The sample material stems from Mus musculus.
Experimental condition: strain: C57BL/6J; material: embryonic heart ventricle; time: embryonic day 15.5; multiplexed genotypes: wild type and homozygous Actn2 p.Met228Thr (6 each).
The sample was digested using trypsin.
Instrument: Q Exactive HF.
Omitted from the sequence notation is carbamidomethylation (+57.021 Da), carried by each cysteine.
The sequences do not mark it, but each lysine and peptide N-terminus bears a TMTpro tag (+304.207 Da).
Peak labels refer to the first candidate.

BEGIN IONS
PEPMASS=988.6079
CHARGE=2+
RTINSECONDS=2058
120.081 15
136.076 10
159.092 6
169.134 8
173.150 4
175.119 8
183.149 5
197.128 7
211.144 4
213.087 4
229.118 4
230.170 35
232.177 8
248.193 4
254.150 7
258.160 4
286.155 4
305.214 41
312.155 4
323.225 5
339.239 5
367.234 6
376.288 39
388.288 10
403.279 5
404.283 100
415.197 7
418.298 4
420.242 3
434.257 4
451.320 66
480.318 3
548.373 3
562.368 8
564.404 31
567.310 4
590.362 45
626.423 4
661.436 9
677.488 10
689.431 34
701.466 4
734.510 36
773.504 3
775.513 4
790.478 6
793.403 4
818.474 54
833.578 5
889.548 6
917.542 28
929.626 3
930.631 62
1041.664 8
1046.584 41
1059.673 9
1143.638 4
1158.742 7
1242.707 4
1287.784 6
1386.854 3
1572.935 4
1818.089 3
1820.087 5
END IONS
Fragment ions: 159.092 (imm W); 169.134 (internal PV-CO); 197.128 (internal PV); 229.118 (internal VE); 254.150 (internal PVG); 258.160 (internal WV-CO); 286.155 (internal WV); 305.214 (whole tag); 367.234 (internal PVGL); 376.288 (a1); 404.283 (b1); 415.197 (internal WVE); 451.320 (y1); 480.318 (internal PVGLL); 562.368 (a2); 564.404 (y2); 590.362 (b2); 661.436 (a3); 677.488 (y3); 689.431 (b3); 734.510 (y4); 790.478 (a4); 818.474 (b4); 833.578 (y5); 889.548 (a5); 917.542 (b5); 930.631 (y6); 1041.664 (y7-H2O); 1046.584 (b6); 1059.673 (y7); 1143.638 (b7); 1158.742 (y8); 1242.707 (b8); 1287.784 (y9); 1386.854 (y10); 1572.935 (y11)
Suggested sequence: VWVEVEPVGLLK (prob. 99%)
Formula: C82[13C]14H156N16[15N]4O23; Precursor error: +0.5 ppm; Bond coverage: 11 of 11; From protein: Cell surface glycoprotein MUC18 (Mcam, Q8R2Y2); Precursor neutral mass: 1975.201 Da